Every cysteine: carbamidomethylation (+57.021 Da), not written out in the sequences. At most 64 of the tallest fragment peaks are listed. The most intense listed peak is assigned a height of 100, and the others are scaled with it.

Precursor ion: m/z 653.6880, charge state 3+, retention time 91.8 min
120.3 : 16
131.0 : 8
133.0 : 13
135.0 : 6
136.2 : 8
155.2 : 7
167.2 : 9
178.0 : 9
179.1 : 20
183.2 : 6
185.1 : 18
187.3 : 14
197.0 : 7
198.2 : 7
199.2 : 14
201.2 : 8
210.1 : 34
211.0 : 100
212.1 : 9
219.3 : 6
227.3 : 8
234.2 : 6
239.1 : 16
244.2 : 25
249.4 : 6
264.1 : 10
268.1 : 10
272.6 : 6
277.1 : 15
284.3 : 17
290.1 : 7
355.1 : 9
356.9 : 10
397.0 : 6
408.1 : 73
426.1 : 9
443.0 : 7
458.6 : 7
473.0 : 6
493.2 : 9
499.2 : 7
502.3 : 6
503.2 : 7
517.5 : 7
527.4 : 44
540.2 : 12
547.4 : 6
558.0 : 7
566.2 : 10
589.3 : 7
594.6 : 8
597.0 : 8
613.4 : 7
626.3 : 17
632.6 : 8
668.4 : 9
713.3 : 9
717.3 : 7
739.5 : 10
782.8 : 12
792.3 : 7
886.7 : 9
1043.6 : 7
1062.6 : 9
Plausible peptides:
#1 LGIAMSEEIEFIVPSVPK: 0.90
Modified residues: none; Elemental formula: C90H147N19O27S; Theoretical neutral mass: 1958.0435 Da; Backbone bonds with an ion: 8 of 17; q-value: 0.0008; Source protein: Neural cell adhesion molecule L1-like protein (CHL1, O00533); Location: 115-132; Measured neutral mass: 1958.042 Da
Assignments:
m/z 244.2: y2
m/z 527.4: y5
m/z 264.1: y5^2
m/z 626.3: y6
m/z 739.5: y7
m/z 886.7: y8
m/z 284.3: b3
m/z 355.1: b4
m/z 473.0: b9^2
m/z 120.3: imm(F)

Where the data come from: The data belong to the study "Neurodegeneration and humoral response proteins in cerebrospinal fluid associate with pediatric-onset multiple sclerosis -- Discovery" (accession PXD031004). Organism of origin: Homo sapiens. Conditions of this sample: material: cerebrospinal fluid; time: first demyelinating attack. Peptides were produced with trypsin as the protease. Recorded on Orbitrap Fusion. Expect fragment mass errors of up to 0.5 m/z.